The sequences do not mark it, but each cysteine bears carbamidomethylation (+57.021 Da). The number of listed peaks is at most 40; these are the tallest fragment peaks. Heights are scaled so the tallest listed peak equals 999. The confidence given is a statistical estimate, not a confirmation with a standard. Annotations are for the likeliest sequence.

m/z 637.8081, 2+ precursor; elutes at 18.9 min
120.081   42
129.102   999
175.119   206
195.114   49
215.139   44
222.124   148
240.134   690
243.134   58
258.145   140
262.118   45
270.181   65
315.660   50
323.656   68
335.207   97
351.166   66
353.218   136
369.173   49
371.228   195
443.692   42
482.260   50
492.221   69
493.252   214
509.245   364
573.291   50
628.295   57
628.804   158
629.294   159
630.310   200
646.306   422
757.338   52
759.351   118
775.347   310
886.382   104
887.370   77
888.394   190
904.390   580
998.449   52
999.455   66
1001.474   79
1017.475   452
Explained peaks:
ion	m/z
y1 +R	175.12
y4 +GNF	493.25
y5 +H[Oxidation]	646.31
y5 2+	323.66
y6 +E	775.35
y7 +E	904.39
y8 +I	1017.48
y8 2+	509.25
y9 2+ +K	573.29
b2 +EK	258.15
b3 +I	371.23
y6-H2O	757.34
y7-H2O	886.38
y7-NH3	887.37
y7-H2O 2+	443.69
b2-H2O	240.13
b3-H2O	353.22
b4-H2O	482.26
parent-H2O 2+	628.80
parent-NH3 2+	629.29
IE-CO internal	215.14
IE internal	243.13
NF internal	262.12
imm F	120.08
Ranked matches:
  EKIEEH[Oxidation]GNFR: moderate
Precursor neutral mass: 1273.602 Da

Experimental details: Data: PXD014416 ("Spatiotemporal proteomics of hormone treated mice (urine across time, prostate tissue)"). Sample origin: Mus musculus. Recorded for this sample: material: urine; treatment: untreated (before hormone pellet); time: 0 weeks. Protein cleavage by trypsin. The fragmentation method was HCD, and the measurements were made on Q Exactive.